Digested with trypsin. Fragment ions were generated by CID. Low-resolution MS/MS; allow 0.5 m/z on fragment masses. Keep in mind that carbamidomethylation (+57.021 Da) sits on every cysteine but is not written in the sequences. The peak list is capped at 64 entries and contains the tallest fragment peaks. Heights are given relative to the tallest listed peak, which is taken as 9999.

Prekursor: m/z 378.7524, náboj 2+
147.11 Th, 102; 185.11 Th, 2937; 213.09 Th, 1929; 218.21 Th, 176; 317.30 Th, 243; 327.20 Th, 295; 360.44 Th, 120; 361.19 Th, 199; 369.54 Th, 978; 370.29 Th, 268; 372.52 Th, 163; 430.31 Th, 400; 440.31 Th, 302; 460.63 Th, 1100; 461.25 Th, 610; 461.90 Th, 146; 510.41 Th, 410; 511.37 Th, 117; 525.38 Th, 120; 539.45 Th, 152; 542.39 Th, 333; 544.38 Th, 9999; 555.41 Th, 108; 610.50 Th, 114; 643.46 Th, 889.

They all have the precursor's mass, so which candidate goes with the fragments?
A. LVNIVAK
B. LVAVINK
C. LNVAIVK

A
b and y ions with a match: 11 for A, 5 for B and 6 for C.

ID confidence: almost certain, 99%
Annotation:
ion	m/z
y5	544.38
a2	185.11
b2	213.09
parent-H2O^2	369.54
y6	643.46
y4	430.31
b4	440.31
b3	327.20
y3	317.30
y2	218.21
y1	147.11